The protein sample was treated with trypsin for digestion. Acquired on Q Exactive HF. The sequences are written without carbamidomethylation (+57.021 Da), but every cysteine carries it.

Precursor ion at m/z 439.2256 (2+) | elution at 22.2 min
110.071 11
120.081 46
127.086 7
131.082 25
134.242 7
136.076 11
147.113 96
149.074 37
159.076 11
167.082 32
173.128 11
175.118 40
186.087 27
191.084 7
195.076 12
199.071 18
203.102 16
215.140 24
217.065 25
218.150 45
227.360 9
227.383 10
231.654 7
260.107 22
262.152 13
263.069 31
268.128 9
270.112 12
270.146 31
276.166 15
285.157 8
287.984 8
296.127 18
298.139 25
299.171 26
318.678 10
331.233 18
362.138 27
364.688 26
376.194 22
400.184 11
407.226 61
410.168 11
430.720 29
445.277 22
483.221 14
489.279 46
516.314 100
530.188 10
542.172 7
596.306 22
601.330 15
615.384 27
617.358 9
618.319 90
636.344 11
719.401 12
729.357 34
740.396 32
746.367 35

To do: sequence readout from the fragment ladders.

Precursor neutral mass is 876.437 Da (m/z 439.2256, charge state 2+).

y ions: C-terminus first, starting mass water plus a proton (19.018):
y1 147.113: +128.095 = K
y2 218.150: +71.037 = A
y3 331.233: +113.083 = L/I
y4 445.277: +114.044 = N
y5 516.314: +71.037 = A
y6 615.384: +99.070 = V
From the final y ion to the whole peptide (MH+): 262.06 = a mass that would fit D + M(+15.99)

The b series is read from the N-terminus and starts from a proton (1.007):
b2 263.069: +262.062 = a mass that would fit D + M(+15.99), or M + M
b3 362.138: +99.069 = V

So far the sequence reads [262.062 Da]VANLAK, with masses in place of the unread parts. L is written for L/I.

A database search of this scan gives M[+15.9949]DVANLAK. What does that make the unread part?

- M[+15.9949]D: calculated 262.062, observed 262.062
The peptide's calculated mass is 876.438 Da.

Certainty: confident, 99%
Assignments:
- y1, 147.113
- b2-CH4SO, 199.071
- y2, 218.150
- b2, 263.069
- internal-VAN, 285.157
- b3-CH4SO, 298.139
- internal-ANL, 299.171
- y3, 331.233
- b3, 362.138
- internal-DVAN, 400.184
- p-CH4SO^2+, 407.226
- y4, 445.277
- b5-CH4SO, 483.221
- y5, 516.314
- b5-NH3, 530.188
- b6-CH4SO, 596.306
- y6, 615.384